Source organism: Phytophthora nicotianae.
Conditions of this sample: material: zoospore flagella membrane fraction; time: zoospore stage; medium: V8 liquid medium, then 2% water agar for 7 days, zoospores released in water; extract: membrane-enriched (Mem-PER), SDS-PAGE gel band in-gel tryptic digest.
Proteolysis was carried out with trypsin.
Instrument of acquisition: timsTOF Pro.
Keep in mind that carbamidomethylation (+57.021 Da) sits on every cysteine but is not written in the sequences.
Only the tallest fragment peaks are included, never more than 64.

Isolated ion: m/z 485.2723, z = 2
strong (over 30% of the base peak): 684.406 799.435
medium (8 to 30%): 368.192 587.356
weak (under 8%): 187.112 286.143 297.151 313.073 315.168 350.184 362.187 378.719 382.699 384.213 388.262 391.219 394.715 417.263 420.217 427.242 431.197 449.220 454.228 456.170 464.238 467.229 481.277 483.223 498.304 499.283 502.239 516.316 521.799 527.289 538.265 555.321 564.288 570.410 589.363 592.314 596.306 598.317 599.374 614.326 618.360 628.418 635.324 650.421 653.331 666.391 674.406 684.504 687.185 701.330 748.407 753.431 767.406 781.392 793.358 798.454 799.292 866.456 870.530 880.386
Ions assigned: {"y4": 388.26, "y5": 516.32, "y6": 587.36, "y7": 684.41, "y8": 799.44, "b3": 286.14, "b5": 454.23, "b7": 653.33, "y2-NH3": 187.11, "y5-NH3": 499.28, "b6-H2O": 564.29, "b7-H2O": 635.32, "b8-H2O": 748.41, "internal-PAQAI": 481.28}
Sequence: GLN[Deamidated]PAQAIGK (confidence 95%)
Mods: deamidation on N3
Share of listed intensity explained: 67%
Bond coverage: 6 of 9
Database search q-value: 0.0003
Precursor neutral mass: 968.530 Da